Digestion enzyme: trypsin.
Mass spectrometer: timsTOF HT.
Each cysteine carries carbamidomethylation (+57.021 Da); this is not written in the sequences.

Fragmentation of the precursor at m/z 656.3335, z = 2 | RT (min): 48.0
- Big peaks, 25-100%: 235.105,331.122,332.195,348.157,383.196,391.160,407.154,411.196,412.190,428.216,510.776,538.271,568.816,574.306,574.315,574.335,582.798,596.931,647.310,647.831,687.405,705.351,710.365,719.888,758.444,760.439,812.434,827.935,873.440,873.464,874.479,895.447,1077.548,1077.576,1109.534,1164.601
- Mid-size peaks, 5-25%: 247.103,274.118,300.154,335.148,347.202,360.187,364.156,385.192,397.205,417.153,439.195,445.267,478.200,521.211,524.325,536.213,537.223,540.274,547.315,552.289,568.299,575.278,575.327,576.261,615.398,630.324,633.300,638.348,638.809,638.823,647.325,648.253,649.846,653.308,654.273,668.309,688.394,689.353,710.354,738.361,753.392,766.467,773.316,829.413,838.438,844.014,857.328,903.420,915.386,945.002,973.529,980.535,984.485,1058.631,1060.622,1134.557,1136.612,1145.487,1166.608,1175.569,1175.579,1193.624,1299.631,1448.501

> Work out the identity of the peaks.
- 332.195: y3
- 574.315: y5
- 687.405: y6
- 758.444: y7
- 873.464: y8
- 510.776: y9++
- 1077.548: y10
- 1164.601: y11
- 582.798: y11++
- 235.105: b2
- 439.195: b4
- 274.118: b3-H2O
- 536.213: b5-H2O
- 647.325: prec-H2O++
- 647.831: prec-NH3++
- 300.154: internal DAL
- 391.160: internal GFDA
- 407.154: internal SGFD
- 428.216: internal ELQG

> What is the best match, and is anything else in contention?
FSGFDALELQGK (99%)

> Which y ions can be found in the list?
y3, y5, y6, y7, y8, y9, y10 and y11.